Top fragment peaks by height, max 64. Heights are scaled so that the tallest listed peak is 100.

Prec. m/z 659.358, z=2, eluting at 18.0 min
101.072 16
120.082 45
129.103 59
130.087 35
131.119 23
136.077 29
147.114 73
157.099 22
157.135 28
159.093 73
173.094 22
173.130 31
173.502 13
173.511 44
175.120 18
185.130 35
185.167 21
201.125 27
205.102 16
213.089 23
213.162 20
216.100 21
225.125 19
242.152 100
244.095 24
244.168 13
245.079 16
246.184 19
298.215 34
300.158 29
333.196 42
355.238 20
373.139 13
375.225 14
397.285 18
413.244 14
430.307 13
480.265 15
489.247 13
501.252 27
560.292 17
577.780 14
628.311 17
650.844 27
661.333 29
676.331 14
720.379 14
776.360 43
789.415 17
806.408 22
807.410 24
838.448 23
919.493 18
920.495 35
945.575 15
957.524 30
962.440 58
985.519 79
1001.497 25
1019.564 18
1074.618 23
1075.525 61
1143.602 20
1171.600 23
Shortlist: {"NEEVRPIFWK": 0.99}
Chemical formula: C62H92N16O16 | Monoisotopic mass: 1316.6877 Da | Intensity explained: 36% | Protein: Methylenetetrahydrofolate reductase 2 (MET13, P53128)
Ions assigned: 985.519 b8+ | 159.093 W immonium | 147.114 y1+ | 129.103 y1-H2O+ | 120.082 F immonium | 333.196 y2+ | 130.087 y1-NH3+ | 957.524 a8+ | 650.844 parent-NH3++ | 244.095 b2+ | 838.448 b7+ | 1074.618 y8+ | 1171.600 b9+ | 216.100 a2+ | 1143.602 a9+ | 628.311 b5+ | 480.265 y3+ | 945.575 y7+ | 373.139 b3+
Looks chimeric with: LQLWDTAGQER (2+, m/z 658.84): 175.120 y1+ | 242.152 b2+ | 355.238 b3+ | 489.247 y4+ | 661.333 y6+ | 776.360 y7+ | 962.440 y8+ | 1075.525 y9+

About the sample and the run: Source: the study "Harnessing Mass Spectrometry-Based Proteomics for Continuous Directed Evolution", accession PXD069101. Organism: Saccharomyces cerevisiae. The sample: method: nano C18 LC, Orbitrap Fusion DDA, label-free. The protein sample was treated with trypsin for digestion. The fragmentation method was HCD.